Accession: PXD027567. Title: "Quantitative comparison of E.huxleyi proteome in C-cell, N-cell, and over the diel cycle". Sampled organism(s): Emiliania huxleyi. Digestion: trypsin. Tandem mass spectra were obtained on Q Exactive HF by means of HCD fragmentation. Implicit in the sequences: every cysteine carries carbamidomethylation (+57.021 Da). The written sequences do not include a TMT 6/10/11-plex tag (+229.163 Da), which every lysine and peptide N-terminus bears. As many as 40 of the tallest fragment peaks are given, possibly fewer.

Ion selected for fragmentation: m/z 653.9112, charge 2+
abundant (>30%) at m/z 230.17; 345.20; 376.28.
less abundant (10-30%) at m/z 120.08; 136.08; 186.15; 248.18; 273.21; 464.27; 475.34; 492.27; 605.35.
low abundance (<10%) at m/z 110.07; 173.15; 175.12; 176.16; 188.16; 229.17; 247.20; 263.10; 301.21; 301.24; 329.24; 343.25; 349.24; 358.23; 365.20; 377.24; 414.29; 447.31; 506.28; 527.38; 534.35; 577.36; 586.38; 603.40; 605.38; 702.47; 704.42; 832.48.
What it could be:
* DFLVQVK	almost certain, 99%
Formula: C56[13C]8H105N11[15N]2O15
Intensity explained: 62%
Cleavages seen: 6 of 6
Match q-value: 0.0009
Neutral mass: 1305.808 Da
Order not shown by the fragments: none
Peak labels: 120.08: imm F; 230.17: cleaved tag; 345.20: b1; 376.28: y1; 464.27: a2; 475.34: y2; 492.27: b2; 577.36: a3; 586.38: y3-NH3; 603.40: y3; 605.35: b3; 702.47: y4; 704.42: b4; 832.48: b5